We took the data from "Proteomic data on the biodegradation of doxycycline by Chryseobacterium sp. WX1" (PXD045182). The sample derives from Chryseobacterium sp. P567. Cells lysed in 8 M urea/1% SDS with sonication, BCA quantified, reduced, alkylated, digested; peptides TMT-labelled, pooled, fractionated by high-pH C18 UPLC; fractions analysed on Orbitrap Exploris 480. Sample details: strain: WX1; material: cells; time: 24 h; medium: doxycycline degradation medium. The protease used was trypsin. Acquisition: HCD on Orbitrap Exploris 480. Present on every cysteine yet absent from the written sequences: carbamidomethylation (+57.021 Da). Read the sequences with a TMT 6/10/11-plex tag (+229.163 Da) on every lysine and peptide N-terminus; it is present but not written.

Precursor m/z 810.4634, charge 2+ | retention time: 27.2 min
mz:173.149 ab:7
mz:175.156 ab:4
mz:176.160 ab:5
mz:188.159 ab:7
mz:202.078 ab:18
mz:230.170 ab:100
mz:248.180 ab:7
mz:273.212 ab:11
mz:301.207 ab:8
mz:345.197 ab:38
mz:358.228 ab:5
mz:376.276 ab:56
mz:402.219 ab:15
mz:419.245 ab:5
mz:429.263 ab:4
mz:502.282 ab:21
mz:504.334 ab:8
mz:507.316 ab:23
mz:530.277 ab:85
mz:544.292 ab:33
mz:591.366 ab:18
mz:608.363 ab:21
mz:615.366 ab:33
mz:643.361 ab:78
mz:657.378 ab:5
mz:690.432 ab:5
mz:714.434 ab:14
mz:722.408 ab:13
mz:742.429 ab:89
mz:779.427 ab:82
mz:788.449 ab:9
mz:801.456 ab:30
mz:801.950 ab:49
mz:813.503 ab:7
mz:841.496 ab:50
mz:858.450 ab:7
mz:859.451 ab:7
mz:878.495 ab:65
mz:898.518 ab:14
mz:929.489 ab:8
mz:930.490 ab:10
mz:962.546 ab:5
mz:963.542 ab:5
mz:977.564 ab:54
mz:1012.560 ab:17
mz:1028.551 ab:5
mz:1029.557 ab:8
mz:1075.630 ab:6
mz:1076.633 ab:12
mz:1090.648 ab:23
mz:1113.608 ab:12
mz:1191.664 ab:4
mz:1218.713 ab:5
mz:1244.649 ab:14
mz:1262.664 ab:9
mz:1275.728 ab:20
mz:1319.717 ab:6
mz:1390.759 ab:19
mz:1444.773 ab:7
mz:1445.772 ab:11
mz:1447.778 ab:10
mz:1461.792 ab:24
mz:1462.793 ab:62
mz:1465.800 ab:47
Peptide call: DGQIVVGNTMK (99%)
Molecular formula: C64[13C]8H124N16[15N]2O21S | Bond coverage: 10 of 10 | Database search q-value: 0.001 | Residues the ladder does not order: none
Assigned peaks:
mz:173.149 ab:7 none
mz:175.156 ab:4 none
mz:176.160 ab:5 none
mz:188.159 ab:7 none
mz:202.078 ab:18 none
mz:230.170 ab:100 intact tag
mz:248.180 ab:7 none
mz:273.212 ab:11 none
mz:301.207 ab:8 none
mz:345.197 ab:38 b1
mz:358.228 ab:5 none
mz:376.276 ab:56 y1
mz:402.219 ab:15 b2
mz:419.245 ab:5 none
mz:429.263 ab:4 none
mz:502.282 ab:21 a3
mz:504.334 ab:8 none
mz:507.316 ab:23 y2
mz:530.277 ab:85 b3
mz:544.292 ab:33 none
mz:591.366 ab:18 none
mz:608.363 ab:21 y3
mz:615.366 ab:33 a4
mz:643.361 ab:78 b4
mz:657.378 ab:5 none
mz:690.432 ab:5 none
mz:714.434 ab:14 a5
mz:722.408 ab:13 y4
mz:742.429 ab:89 b5
mz:779.427 ab:82 y5
mz:788.449 ab:9 none
mz:801.456 ab:30 parent-18^2
mz:801.950 ab:49 parent-17^2
mz:813.503 ab:7 a6
mz:841.496 ab:50 b6
mz:858.450 ab:7 none
mz:859.451 ab:7 none
mz:878.495 ab:65 y6
mz:898.518 ab:14 b7
mz:929.489 ab:8 none
mz:930.490 ab:10 none
mz:962.546 ab:5 none
mz:963.542 ab:5 none
mz:977.564 ab:54 y7
mz:1012.560 ab:17 b8
mz:1028.551 ab:5 none
mz:1029.557 ab:8 none
mz:1075.630 ab:6 none
mz:1076.633 ab:12 none
mz:1090.648 ab:23 y8
mz:1113.608 ab:12 b9
mz:1191.664 ab:4 none
mz:1218.713 ab:5 y9
mz:1244.649 ab:14 b10
mz:1262.664 ab:9 none
mz:1275.728 ab:20 y10
mz:1319.717 ab:6 none
mz:1390.759 ab:19 none
mz:1444.773 ab:7 none
mz:1445.772 ab:11 none
mz:1447.778 ab:10 none
mz:1461.792 ab:24 none
mz:1462.793 ab:62 none
mz:1465.800 ab:47 none